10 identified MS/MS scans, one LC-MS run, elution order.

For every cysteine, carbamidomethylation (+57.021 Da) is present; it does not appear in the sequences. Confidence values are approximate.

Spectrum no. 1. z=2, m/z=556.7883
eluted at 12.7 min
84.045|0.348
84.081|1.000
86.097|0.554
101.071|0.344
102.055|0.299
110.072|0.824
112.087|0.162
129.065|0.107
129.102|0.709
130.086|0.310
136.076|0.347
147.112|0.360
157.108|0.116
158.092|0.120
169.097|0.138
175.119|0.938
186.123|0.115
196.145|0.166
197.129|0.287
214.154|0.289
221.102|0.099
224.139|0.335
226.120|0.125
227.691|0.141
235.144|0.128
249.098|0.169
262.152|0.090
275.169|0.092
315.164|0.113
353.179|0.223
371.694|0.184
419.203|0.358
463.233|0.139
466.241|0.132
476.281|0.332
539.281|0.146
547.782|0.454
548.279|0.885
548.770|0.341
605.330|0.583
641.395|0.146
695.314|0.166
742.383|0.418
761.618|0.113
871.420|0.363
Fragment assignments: 175.119 [y1] | 262.152 [y2] | 476.281 [y4] | 605.330 [y5] | 742.383 [y6] | 371.694 [y6^2+] | 871.420 [y7] | 157.108 [y1-H2O] | 158.092 [y1-NH3] | 224.139 [b2-H2O] | 353.179 [b3-H2O] | 101.071 [a1] | 214.154 [a2] | 547.782 [precursor-H2O^2+] | 548.279 [precursor-NH3^2+] | 84.045 [immonium E-H2O] | 86.097 [immonium L/I] | 102.055 [immonium E] | 110.072 [immonium H] | 112.087 [immonium R-NH3]
Top hit: QLEHETLSR
Conf.: secure
Alternatives: -
Modified residues: none
Mass error: -0.1 ppm
Matched intensity: 57%
Backbone bonds with an ion: 6 of 8
Source protein: Methyltransferase (MXAN_4925, Q1D2P2)

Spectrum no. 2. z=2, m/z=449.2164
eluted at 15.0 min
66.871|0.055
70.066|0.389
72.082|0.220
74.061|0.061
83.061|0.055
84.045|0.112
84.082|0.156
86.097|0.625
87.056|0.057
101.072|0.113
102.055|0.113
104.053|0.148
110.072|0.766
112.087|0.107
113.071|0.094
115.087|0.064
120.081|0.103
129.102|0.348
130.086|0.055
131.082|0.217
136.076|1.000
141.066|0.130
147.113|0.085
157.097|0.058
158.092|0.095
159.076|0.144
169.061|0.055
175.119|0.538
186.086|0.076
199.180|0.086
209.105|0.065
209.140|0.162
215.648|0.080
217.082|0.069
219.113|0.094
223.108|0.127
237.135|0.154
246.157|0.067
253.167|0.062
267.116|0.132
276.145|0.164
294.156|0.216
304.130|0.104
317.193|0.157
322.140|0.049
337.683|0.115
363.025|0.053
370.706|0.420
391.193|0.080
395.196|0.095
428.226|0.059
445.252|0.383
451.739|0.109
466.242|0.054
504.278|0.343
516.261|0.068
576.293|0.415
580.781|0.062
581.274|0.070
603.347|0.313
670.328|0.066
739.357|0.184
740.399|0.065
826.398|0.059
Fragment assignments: 175.119 [y1] | 246.157 [y2] | 317.193 [y3] | 445.252 [y4] | 576.293 [y5] | 739.357 [y6] | 159.076 [b2] | 322.140 [b3] | 158.092 [y1-NH3] | 428.226 [y4-NH3] | 141.066 [b2-H2O] | 304.130 [b3-H2O] | 131.082 [a2] | 84.045 [immonium Q-NH3] | 101.072 [immonium Q] | 104.053 [immonium M] | 112.087 [immonium R-NH3] | 136.076 [immonium Y]
Top hit: ASYMQAAR
Conf.: secure
Alternatives: -
Modified residues: none
Mass error: +0.9 ppm
Matched intensity: 37%
Backbone bonds with an ion: 6 of 7
Source protein: HEAT repeat domain-containing protein (MXAN_7309, Q1CW01)

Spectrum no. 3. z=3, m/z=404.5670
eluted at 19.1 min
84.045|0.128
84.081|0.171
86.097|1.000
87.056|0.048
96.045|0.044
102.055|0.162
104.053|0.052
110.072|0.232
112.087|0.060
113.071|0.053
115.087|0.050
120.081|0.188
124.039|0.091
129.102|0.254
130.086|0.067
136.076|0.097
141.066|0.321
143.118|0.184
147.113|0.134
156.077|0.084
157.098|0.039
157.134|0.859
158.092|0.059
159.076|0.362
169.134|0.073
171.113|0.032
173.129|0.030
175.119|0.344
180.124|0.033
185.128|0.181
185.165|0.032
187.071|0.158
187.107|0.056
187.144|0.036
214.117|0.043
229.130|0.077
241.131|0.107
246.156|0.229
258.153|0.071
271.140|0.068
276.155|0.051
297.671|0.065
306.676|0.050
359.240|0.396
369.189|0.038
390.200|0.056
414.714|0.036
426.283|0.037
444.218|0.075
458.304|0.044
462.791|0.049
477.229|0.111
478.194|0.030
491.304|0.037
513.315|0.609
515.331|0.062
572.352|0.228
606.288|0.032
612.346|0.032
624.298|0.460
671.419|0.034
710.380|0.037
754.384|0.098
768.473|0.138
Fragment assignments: 175.119 [y1] | 246.156 [y2] | 359.240 [y3] | 180.124 [y3^2+] | 458.304 [y4] | 515.331 [y5] | 572.352 [y6] | 671.419 [y7] | 768.473 [y8] | 462.791 [y9^2+] | 513.315 [y10^2+] | 187.071 [b2] | 444.218 [b4] | 271.140 [b5^2+] | 754.384 [b8] | 158.092 [y1-NH3] | 229.130 [y2-NH3] | 159.076 [a2] | 129.102 [int. VG-CO] | 157.098 [int. VG] | 157.134 [int. IA-CO] | 185.128 [int. IA] | 214.117 [int. VGG] | 84.045 [immonium E-H2O] | 86.097 [immonium L/I] | 102.055 [immonium E] | 112.087 [immonium R-NH3]
Top hit: GETRPVGGVIAR
Conf.: secure
Alternatives: -
Modified residues: none
Mass error: +0.8 ppm
Matched intensity: 64%
Backbone bonds with an ion: 10 of 11
Source protein: HIT domain-containing protein (MXAN_0521, Q1DEY3)

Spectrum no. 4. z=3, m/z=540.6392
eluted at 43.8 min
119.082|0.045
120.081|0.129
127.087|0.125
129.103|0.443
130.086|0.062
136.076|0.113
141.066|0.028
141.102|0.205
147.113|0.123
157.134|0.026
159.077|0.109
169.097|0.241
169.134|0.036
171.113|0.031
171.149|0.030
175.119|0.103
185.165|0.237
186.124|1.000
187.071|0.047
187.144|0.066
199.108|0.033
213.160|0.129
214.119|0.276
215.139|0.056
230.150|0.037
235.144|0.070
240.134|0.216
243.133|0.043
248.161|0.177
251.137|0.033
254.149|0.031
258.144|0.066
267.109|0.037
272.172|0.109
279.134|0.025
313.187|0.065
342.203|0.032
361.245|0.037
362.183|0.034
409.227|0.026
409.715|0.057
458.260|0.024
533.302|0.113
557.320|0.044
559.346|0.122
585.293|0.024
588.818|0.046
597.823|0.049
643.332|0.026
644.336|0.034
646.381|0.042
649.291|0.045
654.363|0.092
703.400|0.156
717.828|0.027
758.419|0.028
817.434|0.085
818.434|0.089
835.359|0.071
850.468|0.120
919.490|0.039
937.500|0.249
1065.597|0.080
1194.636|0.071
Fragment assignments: 147.113 [y1] | 248.161 [y2] | 361.245 [y3] | 559.346 [y5] | 646.381 [y6] | 703.400 [y7] | 850.468 [y8] | 937.500 [y9] | 1065.597 [y10] | 533.302 [y10^2+] | 1194.636 [y11] | 597.823 [y11^2+] | 654.363 [y12^2+] | 214.119 [b2] | 313.187 [b3] | 129.103 [y1-H2O] | 130.086 [y1-NH3] | 230.150 [y2-H2O] | 919.490 [y9-H2O] | 588.818 [y11-H2O^2+] | 186.124 [a2] | 171.113 [int. PT-CO] | 185.165 [int. VI-CO] | 187.144 [int. TI-CO] | 199.108 [int. PT] | 213.160 [int. VI] | 215.139 [int. TI] | 240.134 [int. EK-H2O] | 243.133 [int. IE] | 258.144 [int. EK] | 342.203 [int. VIE] | 458.260 [int. IEKS] | 120.081 [immonium F]
Top hit: NVVIEKSFGSPTITK
Conf.: secure
Alternatives: -
Modified residues: none
Mass error: +1.7 ppm
Matched intensity: 69%
Backbone bonds with an ion: 12 of 14

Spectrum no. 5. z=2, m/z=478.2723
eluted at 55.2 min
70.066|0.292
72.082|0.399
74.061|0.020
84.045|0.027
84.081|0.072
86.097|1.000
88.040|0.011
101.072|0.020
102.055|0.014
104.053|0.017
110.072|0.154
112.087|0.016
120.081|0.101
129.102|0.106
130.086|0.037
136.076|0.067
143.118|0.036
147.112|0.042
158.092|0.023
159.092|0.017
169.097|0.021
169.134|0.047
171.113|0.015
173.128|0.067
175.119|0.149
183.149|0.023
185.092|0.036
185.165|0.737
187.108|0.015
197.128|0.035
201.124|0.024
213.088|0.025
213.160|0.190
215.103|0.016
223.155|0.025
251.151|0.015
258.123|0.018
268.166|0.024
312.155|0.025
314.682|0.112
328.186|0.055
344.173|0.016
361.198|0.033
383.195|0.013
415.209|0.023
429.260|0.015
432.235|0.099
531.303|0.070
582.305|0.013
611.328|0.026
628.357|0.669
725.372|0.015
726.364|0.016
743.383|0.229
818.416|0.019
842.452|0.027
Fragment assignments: 175.119 [y1] | 361.198 [y2] | 432.235 [y3] | 531.303 [y4] | 628.357 [y5] | 314.682 [y5^2+] | 743.383 [y6] | 842.452 [y7] | 213.160 [b2] | 328.186 [b3] | 158.092 [y1-NH3] | 344.173 [y2-NH3] | 415.209 [y3-NH3] | 611.328 [y5-NH3] | 725.372 [y6-H2O] | 726.364 [y6-NH3] | 185.165 [a2] | 143.118 [int. VA-CO] | 169.134 [int. PV-CO] | 171.113 [int. VA] | 185.092 [int. DP-CO] | 187.108 [int. VD-CO] | 197.128 [int. PV] | 213.088 [int. DP] | 215.103 [int. VD] | 258.123 [int. AW] | 268.166 [int. PVA] | 312.155 [int. VDP] | 383.195 [int. DPVA] | 70.066 [immonium P] | 72.082 [immonium V] | 86.097 [immonium L/I] | 88.040 [immonium D] | 112.087 [immonium R-NH3] | 159.092 [immonium W]
Top hit: LVDPVAWR
Conf.: secure
Alternatives: -
Modified residues: none
Mass error: +1.4 ppm
Matched intensity: 83%
Backbone bonds with an ion: 7 of 7
Source protein: Aldehyde dehydrogenase (MXAN_0626, Q1DEM9)

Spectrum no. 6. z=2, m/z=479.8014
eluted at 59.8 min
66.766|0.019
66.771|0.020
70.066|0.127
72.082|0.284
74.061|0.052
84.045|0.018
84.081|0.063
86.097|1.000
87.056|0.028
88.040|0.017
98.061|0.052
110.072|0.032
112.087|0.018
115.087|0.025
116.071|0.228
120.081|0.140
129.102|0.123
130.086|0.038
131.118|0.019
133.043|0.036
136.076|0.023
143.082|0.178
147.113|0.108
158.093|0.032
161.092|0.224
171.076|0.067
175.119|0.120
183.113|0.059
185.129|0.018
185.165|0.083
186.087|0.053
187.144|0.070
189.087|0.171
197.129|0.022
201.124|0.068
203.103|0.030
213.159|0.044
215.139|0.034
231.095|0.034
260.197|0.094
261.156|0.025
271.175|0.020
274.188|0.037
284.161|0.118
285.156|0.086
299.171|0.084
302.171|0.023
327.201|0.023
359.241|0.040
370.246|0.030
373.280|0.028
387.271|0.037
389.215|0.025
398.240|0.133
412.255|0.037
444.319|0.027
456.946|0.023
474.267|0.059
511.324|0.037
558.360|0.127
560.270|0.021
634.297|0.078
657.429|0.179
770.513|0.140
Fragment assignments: 147.113 [y1] | 260.197 [y2] | 373.280 [y3] | 444.319 [y4] | 558.360 [y5] | 657.429 [y6] | 770.513 [y7] | 189.087 [b2] | 302.171 [b3] | 129.102 [y1-H2O] | 130.086 [y1-NH3] | 171.076 [b2-H2O] | 284.161 [b3-H2O] | 161.092 [a2] | 158.093 [int. NA-CO] | 185.129 [int. AI] | 185.165 [int. LV-CO] | 186.087 [int. NA] | 187.144 [int. TL-CO] | 197.129 [int. TL-H2O] | 213.159 [int. LV] | 215.139 [int. TL] | 285.156 [int. VNA] | 299.171 [int. NAI] | 327.201 [int. LVN] | 398.240 [int. LVNA] | 412.255 [int. NAIL] | 72.082 [immonium V] | 74.061 [immonium T] | 84.081 [immonium K-NH3] | 86.097 [immonium L/I] | 87.056 [immonium N]
Top hit: STLVNAILK
Conf.: secure
Alternatives: -
Modified residues: none
Mass error: +2.5 ppm
Matched intensity: 68%
Backbone bonds with an ion: 7 of 8
Source protein: GTPase Der (der, Q1D5X5)

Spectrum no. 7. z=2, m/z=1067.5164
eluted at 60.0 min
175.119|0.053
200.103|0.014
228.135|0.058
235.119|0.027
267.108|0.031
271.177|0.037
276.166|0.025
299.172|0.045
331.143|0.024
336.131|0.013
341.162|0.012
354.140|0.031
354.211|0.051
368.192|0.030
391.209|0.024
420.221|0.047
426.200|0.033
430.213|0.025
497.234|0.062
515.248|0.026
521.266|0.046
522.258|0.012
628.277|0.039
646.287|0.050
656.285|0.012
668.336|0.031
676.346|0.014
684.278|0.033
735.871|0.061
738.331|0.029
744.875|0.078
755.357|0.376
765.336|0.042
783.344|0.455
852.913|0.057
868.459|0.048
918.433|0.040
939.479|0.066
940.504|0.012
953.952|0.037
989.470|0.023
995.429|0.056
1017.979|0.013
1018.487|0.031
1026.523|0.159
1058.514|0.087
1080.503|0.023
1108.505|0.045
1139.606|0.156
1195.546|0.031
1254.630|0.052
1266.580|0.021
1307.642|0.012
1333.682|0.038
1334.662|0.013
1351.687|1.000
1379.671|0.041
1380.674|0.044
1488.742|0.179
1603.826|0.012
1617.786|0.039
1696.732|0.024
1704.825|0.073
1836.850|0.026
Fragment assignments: 175.119 [y1] | 276.166 [y2] | 420.221 [y4] | 521.266 [y5] | 668.336 [y6] | 868.459 [y8] | 1026.523 [y10] | 1139.606 [y11] | 1254.630 [y12] | 1351.687 [y13] | 676.346 [y13^2+] | 1488.742 [y14] | 744.875 [y14^2+] | 1617.786 [y15] | 1704.825 [y16] | 852.913 [y16^2+] | 918.433 [y17^2+] | 953.952 [y18^2+] | 989.470 [y19^2+] | 1017.979 [y20^2+] | 228.135 [b3] | 299.172 [b4] | 430.213 [b5] | 646.287 [b7] | 783.344 [b8] | 995.429 [b10] | 1108.505 [b11] | 1195.546 [b12] | 1266.580 [b13] | 1379.671 [b14] | 1333.682 [y13-H2O] | 1334.662 [y13-NH3] | 735.871 [y14-H2O^2+] | 628.277 [b7-H2O] | 765.336 [b8-H2O] | 271.177 [a4] | 1058.514 [precursor-H2O^2+] | 200.103 [int. GAA] | 235.119 [int. HP] | 267.108 [int. EH] | 331.143 [int. GAAM] | 336.131 [int. SEH-H2O] | 354.140 [int. SEH] | 1380.674 [b14 13C]
Top hit: VGAAMSEHPDISAISFTGSTR
Conf.: secure
Alternatives: -
Modified residues: none
Mass error: +1.0 ppm
Matched intensity: 79%
Backbone bonds with an ion: 19 of 20
Source protein: 2-aminomuconic semialdehyde dehydrogenase (MXAN_0921, Q1DDU1)

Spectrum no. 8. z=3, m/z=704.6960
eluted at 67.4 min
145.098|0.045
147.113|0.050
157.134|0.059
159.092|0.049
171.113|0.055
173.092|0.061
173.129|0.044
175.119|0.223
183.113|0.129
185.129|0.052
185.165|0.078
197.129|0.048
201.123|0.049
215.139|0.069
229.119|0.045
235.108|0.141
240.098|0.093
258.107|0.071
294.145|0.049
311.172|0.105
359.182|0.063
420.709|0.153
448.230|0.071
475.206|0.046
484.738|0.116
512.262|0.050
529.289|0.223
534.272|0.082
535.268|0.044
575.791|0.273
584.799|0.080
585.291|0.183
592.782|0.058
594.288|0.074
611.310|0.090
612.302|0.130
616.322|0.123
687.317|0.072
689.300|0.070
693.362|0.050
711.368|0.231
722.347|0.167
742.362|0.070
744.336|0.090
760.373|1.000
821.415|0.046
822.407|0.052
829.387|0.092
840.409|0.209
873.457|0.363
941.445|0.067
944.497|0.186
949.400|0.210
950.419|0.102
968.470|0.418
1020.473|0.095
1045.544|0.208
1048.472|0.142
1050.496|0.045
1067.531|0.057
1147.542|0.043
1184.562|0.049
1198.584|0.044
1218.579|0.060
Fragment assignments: 175.119 [y1] | 529.289 [y4] | 616.322 [y5] | 760.373 [y7] | 873.457 [y8] | 944.497 [y9] | 1045.544 [y10] | 197.129 [b2] | 612.302 [b7] | 711.368 [b8] | 840.409 [b9] | 968.470 [b10] | 1067.531 [b11] | 512.262 [y4-NH3] | 742.362 [y7-H2O] | 821.415 [y16-NH3^2+] | 594.288 [b7-H2O] | 693.362 [b8-H2O] | 822.407 [b9-H2O] | 145.098 [int. TA-CO] | 157.134 [int. AL-CO] | 171.113 [int. LG] | 173.092 [int. TA] | 173.129 [int. TV-CO] | 183.113 [int. TV-H2O] | 185.129 [int. AL] | 201.123 [int. TV] | 229.119 [int. VE] | 240.098 [int. EQ-H2O] | 258.107 [int. EQ] | 159.092 [immonium W]
Top hit: VPAEGGTVEQVTALGSSPAWR
Conf.: probable
Alternatives: -
Modified residues: none
Mass error: +0.7 ppm
Matched intensity: 59%
Backbone bonds with an ion: 12 of 20
Source protein: Lipoprotein (MXAN_1981, Q1DAV7)

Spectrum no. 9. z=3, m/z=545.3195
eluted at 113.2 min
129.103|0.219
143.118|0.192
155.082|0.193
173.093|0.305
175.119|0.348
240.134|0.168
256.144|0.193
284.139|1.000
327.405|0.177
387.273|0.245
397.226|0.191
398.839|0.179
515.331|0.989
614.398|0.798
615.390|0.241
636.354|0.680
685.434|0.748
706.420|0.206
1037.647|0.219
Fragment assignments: 175.119 [y1] | 387.273 [y3] | 515.331 [y4] | 614.398 [y5] | 685.434 [y6] | 1037.647 [y10] | 173.093 [a2] | 240.134 [int. PAA] | 256.144 [int. PW-CO] | 284.139 [int. PW] | 397.226 [int. PWL] | 636.354 [int. PWLPAA]
Top hit: AEPWLPAALAVQLVR
Conf.: probable
Alternatives: -
Modified residues: none
Mass error: +0.9 ppm
Matched intensity: 81%
Backbone bonds with an ion: 6 of 14
Source protein: Sigma-54 dependent transcriptional regulator, Fis family (MXAN_5048, Q1D2C0)

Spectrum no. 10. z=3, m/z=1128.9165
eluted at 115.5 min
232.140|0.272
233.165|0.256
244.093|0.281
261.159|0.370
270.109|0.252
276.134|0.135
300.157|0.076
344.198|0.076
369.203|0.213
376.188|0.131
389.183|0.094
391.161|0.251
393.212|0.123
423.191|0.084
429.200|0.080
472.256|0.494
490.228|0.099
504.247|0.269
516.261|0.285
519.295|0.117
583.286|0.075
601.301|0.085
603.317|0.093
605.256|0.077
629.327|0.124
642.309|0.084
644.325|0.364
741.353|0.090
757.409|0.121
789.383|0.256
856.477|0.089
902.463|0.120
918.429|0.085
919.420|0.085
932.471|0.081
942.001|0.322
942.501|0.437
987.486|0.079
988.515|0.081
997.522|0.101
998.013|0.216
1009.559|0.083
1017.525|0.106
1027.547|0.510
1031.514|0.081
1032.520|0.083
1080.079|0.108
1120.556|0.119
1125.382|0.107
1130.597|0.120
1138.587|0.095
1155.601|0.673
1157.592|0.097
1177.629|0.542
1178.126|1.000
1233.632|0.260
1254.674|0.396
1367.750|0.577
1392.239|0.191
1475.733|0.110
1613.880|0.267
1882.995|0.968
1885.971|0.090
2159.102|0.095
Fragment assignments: 232.140 [y2] | 369.203 [y3] | 516.261 [y4] | 644.325 [y5] | 757.409 [y6] | 856.477 [y7] | 1027.547 [y9] | 1155.601 [y10] | 1254.674 [y11] | 1367.750 [y12] | 1613.880 [y14] | 1882.995 [y17] | 942.001 [y17^2+] | 1177.629 [y21^2+] | 261.159 [b2] | 376.188 [b3] | 504.247 [b4] | 603.317 [b5] | 789.383 [b7] | 902.463 [b8] | 1031.514 [b9] | 1138.587 [y10-NH3] | 997.522 [y18-NH3^2+] | 1233.632 [y22-NH3^2+] | 233.165 [a2] | 244.093 [int. DQ] | 270.109 [int. PGD] | 276.134 [int. FQ] | 300.157 [int. DAL] | 344.198 [int. PVF] | 391.161 [int. FDQ] | 429.200 [int. DALE] | 472.256 [int. PVFQ] | 490.228 [int. FDQV] | 629.327 [int. PGDFVL] | 942.501 [y17^2+ 13C] | 1032.520 [b9 13C] | 1178.126 [y21^2+ 13C]
Top hit: IFDQVDALEPVFQPGDFVLVQGNVIQFHGR
Conf.: secure
Alternatives: -
Modified residues: none
Mass error: -0.8 ppm
Matched intensity: 80%
Backbone bonds with an ion: 19 of 29
Source protein: OB-fold nucleic acid binding domain protein (MXAN_2808, Q1D8J8)

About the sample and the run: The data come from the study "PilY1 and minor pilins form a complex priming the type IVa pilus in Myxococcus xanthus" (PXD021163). The sample was prepared from Myxococcus xanthus DK 1622. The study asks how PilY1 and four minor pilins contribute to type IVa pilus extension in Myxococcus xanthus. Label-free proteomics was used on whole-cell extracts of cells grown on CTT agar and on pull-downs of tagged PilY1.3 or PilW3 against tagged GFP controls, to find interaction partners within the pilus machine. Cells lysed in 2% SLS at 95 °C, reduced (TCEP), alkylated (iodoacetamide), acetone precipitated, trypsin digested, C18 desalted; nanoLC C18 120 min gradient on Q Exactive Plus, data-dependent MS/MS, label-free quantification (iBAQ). Recorded for this sample: strain: DK1622 derivative. The protease here was trypsin.